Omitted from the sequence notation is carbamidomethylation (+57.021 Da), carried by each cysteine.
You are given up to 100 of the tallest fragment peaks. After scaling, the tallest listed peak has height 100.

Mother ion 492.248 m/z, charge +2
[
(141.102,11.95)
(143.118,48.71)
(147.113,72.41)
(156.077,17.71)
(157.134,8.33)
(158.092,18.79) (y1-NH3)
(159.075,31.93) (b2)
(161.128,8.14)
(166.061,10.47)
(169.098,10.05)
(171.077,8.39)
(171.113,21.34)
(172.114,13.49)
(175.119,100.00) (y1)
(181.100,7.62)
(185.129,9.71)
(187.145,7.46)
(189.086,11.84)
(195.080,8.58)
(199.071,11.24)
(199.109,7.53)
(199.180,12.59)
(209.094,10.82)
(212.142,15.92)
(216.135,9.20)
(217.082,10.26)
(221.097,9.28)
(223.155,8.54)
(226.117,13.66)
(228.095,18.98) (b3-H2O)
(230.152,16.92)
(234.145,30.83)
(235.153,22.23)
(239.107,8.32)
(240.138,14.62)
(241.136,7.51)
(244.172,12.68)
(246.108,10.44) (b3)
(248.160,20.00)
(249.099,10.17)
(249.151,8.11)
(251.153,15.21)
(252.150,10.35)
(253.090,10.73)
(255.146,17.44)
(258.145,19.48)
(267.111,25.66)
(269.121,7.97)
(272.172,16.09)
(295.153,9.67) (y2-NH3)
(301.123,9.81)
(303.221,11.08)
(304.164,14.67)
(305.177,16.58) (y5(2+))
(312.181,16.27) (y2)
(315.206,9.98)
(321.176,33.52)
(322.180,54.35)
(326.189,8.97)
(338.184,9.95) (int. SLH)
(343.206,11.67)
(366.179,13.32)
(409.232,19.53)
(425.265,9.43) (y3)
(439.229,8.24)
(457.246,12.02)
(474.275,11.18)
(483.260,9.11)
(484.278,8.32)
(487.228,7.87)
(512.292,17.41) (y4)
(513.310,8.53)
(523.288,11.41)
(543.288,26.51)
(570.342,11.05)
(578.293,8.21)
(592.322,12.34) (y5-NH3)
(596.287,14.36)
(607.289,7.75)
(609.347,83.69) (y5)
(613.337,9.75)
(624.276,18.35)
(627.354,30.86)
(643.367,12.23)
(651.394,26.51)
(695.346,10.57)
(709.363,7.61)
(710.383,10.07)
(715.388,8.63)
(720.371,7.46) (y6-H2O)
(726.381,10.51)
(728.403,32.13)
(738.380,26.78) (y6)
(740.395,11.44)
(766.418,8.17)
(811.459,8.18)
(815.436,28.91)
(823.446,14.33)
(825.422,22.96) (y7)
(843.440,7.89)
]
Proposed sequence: SASEPSLHR
Confidence in the match: firm, 99%
Next best: none in contention
Molecular formula: C40H66N14O15
Calculated mass: 982.4832 Da
Share of listed intensity explained: 25%
Bonds covered: 7 of 8
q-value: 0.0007
Order not shown by the fragments: S1-A2

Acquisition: Organisms in this study: Mus musculus and Tick-borne encephalitis virus. Label-free shotgun proteomics of the mouse macrophage cell line PMJ2R infected with tick-borne encephalitis virus strain Hypr, compared with uninfected control cells. Cells were harvested at 2 and 6 days post infection to compare early and late stages of infection with their time-matched controls. Conditions of this sample: strain: PMJ2R macrophage cell line; material: cells; treatment: uninfected control; time: 2 days post infection; medium: RPMI 1640 with 10% fetal bovine serum. Proteolytic enzyme: trypsin. Instrument = Q Exactive.